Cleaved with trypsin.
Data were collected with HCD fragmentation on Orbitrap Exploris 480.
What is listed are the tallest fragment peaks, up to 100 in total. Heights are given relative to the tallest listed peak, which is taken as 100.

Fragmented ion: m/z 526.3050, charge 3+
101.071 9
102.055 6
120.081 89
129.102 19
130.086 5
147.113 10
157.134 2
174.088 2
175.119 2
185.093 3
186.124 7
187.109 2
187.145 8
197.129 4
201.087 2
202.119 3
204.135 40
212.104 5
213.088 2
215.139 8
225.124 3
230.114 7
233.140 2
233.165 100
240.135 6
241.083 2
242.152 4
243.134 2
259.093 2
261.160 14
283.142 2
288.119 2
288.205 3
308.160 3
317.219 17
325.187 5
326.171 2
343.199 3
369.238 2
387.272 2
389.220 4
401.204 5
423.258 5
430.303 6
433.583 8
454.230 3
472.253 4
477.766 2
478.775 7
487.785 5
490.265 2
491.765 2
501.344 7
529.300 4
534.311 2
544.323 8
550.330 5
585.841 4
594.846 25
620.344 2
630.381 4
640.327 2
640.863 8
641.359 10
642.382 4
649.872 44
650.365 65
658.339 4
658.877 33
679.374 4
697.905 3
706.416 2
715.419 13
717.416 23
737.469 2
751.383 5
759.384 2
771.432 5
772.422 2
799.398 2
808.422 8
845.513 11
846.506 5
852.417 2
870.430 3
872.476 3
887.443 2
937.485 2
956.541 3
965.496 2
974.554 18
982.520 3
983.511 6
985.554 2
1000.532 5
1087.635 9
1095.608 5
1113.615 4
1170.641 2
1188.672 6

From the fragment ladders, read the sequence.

Precursor m/z 526.3050, charge 3+, neutral mass 1575.893 Da.

Start at 19.018 (water plus a proton) and follow the y series from the C-terminus:
y1 147.113: +128.095 = K
y2 204.135: +57.022 = G
y3 317.219: +113.084 = L/I
y4 430.303: +113.084 = L/I
y5 501.344: +71.041 = A
y6 630.381: +129.037 = E
y7 717.416: +87.035 = S
y8 845.513: +128.097 = K
y9 974.554: +129.041 = E
y10 1087.635: +113.081 = L/I
Final y -> MH+: 489.27 = an unread stretch

b series, reading in from the N-terminus, initial value a proton (1.007):
b2 261.160: +260.153 = a gap consistent with F + L/I
b3 389.220: +128.060 = Q
b4 490.265: +101.045 = T

So far the sequence reads [260.153]QTLEKSEALLGK, with masses in place of the unread parts. I and L are not distinguished.

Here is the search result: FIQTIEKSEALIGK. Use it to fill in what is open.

- FI: calculated 260.152, observed 260.153
Its calculated mass is 1575.887 Da, and the precursor gives 1575.893.

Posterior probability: 0.99
Assigned peaks:
- 147.113: y1
- 204.135: y2
- 317.219: y3
- 430.303: y4
- 501.344: y5
- 630.381: y6
- 717.416: y7
- 845.513: y8
- 423.258: y8^2+
- 974.554: y9
- 487.785: y9^2+
- 1087.635: y10
- 544.323: y10^2+
- 594.846: y11^2+
- 658.877: y12^2+
- 715.419: y13^2+
- 261.160: b2
- 389.220: b3
- 490.265: b4
- 129.102: y1-H2O
- 130.086: y1-NH3
- 186.124: y2-H2O
- 187.109: y2-NH3
- 956.541: y9-H2O
- 478.775: y9-H2O^2+
- 585.841: y11-H2O^2+
- 649.872: y12-H2O^2+
- 650.365: y12-NH3^2+
- 706.416: y13-H2O^2+
- 472.253: b4-H2O
- 233.165: a2
- 187.145: int. TI-CO
- 197.129: int. TI-H2O
- 201.087: int. EA
- 202.119: int. QT-CO
- 212.104: int. QT-H2O
- 215.139: int. TI
- 225.124: int. IE-H2O
- 230.114: int. QT
- 242.152: int. IQ
- 243.134: int. IE
- 288.119: int. SEA
- 325.187: int. IQT-H2O
- 343.199: int. IQT
- 401.204: int. SEAL
- 101.071: imm. Q
- 102.055: imm. E
- 120.081: imm. F